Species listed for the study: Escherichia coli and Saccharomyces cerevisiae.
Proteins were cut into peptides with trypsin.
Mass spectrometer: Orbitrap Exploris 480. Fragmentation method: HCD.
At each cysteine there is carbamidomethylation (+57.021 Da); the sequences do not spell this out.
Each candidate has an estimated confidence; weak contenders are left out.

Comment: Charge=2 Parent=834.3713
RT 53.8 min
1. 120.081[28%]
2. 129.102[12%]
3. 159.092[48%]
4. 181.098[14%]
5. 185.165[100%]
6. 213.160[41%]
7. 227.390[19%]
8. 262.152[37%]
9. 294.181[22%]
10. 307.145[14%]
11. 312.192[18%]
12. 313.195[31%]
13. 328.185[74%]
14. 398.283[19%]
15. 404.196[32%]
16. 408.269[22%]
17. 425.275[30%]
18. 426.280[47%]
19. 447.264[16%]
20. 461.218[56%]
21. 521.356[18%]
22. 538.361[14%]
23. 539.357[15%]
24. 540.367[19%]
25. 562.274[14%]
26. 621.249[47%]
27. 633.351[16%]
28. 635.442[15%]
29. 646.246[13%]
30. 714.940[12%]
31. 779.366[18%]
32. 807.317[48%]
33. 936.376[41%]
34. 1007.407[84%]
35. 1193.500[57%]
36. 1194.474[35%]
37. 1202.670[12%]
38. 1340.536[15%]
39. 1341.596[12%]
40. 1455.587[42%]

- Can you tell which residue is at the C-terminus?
  K, that is, lysine.

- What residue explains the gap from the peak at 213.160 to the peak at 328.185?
  Observed difference: 115.025. Matching residue: aspartate (D). Residue mass: 115.027.

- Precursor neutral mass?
  By the relation M = (m/z − 1.00728) × 2, M is 1666.728 Da.

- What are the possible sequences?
  LVDFWAEWCGPCK
Posterior probability: 99%

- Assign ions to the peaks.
  y2 +CK = 307.145, y3 +P = 404.196, y4 +G = 461.218, y5 +C = 621.249, y6 +W = 807.317, y7 +E = 936.376, y8 +A = 1007.407, y9 +W = 1193.500, y10 +F = 1340.536, y11 +D = 1455.587, b2 +LV = 213.160, b3 +D = 328.185, y1-H2O = 129.102, a2 = 185.165, imm. F = 120.081, imm. W = 159.092

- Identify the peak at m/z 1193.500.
  The m/z 1193.500 peak is y9, meaning the last 9 residues (WAEWCGPCK), charge 1+.

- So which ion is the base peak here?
  m/z 185.165 is assigned as a2, that is, the first 2 residues (LV), charge 1+, minus CO.